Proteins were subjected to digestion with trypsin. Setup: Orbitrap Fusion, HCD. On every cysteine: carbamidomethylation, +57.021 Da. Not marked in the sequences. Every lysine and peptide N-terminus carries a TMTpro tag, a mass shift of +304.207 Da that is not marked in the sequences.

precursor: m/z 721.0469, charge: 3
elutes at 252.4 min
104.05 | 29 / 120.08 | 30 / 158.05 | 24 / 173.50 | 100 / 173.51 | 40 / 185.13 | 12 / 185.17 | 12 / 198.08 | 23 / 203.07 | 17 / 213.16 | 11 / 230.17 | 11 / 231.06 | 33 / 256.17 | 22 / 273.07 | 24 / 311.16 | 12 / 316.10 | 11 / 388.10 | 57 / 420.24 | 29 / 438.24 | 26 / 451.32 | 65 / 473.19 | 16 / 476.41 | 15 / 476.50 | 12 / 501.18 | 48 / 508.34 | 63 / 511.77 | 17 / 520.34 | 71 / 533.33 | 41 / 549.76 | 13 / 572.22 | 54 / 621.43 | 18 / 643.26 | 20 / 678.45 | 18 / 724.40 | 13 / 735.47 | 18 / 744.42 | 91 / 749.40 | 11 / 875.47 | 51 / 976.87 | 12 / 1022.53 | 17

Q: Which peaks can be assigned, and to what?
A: y1 at 451.32, y2 at 508.34, y3 at 621.43, y4 at 678.45, y5 at 735.47, b1 at 420.24, b2 at 533.33, b4 at 744.42, b5 at 875.47, b6 at 1022.53, imm. M at 104.05, imm. F at 120.08

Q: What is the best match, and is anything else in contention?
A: DIPNMFMDSAGGLGK
Reliability: 0.99
Other possibilities: nothing close

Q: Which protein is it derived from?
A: Erlin-2 (Erlin2, Q8BFZ9), residues 300 to 314.

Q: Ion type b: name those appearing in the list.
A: b1, b2, b4, b5 and b6.